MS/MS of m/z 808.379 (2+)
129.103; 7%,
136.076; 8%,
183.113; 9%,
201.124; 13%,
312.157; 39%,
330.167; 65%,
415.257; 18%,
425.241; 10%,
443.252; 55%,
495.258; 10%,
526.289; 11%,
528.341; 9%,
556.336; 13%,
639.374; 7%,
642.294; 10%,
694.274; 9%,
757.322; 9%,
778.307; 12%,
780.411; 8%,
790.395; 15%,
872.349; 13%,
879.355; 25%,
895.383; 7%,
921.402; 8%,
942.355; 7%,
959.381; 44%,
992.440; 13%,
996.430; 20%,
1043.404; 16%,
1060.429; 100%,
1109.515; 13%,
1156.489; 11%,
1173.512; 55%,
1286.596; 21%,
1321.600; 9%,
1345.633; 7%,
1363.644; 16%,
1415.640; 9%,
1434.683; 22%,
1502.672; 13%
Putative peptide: ISELLTSDDM[+15.9949]KNAY [high, 99%]
Mods: oxidation on M10
Chemical formula: C68H110N16O27S
Calculated monoisotopic mass: 1614.7447 Da
Matched intensity: 85%
Bonds covered: 12 of 13
Peak annotations:
ion	m/z
y4+	495.258
y5+ +M[+15.9949]	642.294
y6+ +D	757.322
y7+ +D	872.349
y8+ +S	959.381
y9+ +T	1060.429
y10+ +L	1173.512
y11+ +L	1286.596
y12+ +E	1415.640
y13+ +S	1502.672
b2+ +IS	201.124
b3+ +E	330.167
b4+ +L	443.252
b5+ +L	556.336
b12+	1363.644
b13+ +A	1434.683
y8-CH4SO+	895.383
y8-NH3+	942.355
y9-CH4SO+	996.430
y9-NH3+	1043.404
y10-CH4SO+	1109.515
y10-NH3+	1156.489
b2-H2O+	183.113
b3-H2O+	312.157
b4-H2O+	425.241
b6-H2O+	639.374
b12-H2O+	1345.633
a4+	415.257
a5+	528.341
immonium Y	136.076

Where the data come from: Species: Homo sapiens. The sample: strain: HCT116; material: colon cancer cells. No digest: the peptides were measured without adding a protease. The data come from Orbitrap Fusion Lumos.